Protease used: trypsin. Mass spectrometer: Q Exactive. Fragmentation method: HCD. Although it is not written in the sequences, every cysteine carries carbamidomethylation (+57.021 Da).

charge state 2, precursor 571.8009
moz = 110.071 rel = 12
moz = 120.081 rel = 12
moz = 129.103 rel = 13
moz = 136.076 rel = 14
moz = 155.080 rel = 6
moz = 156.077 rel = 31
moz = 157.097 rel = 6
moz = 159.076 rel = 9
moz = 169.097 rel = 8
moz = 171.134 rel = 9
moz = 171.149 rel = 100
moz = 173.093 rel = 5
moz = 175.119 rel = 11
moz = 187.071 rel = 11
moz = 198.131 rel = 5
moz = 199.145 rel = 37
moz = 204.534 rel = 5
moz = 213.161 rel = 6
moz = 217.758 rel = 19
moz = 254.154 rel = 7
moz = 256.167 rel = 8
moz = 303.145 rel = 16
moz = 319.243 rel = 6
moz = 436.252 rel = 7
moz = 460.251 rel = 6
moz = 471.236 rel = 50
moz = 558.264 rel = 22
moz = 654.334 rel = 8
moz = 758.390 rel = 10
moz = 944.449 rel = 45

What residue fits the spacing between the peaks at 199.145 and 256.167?
gap=57.022; residue=glycine (G); residue mass=57.021

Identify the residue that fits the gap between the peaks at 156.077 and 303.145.
The two peaks differ by 147.068; this matches phenylalanine (F), residue mass 147.068.

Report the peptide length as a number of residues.
Number of residues: 11.

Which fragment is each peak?
  110.071 imm. H
  120.081 imm. F
  129.103 VG-CO internal
  156.077 y1
  157.097 VG internal
  159.076 GE-CO internal
  169.097 PA internal
  171.149 a2
  187.071 GE internal
  199.145 b2
  256.167 b3
  303.145 y2
  471.236 y4
  558.264 y5
  758.390 y7
  944.449 y9

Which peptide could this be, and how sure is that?
VVGESLSPAFH [secure]

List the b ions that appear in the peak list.
b2 and b3.

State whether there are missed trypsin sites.
Zero missed sites.

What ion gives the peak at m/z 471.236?
The ion at m/z 471.236 is y4, corresponding to the last 4 residues (PAFH), charge 1+.

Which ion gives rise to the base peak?
The ion a2 accounts for m/z 171.149: the first 2 residues (VV), charge 1+, minus CO.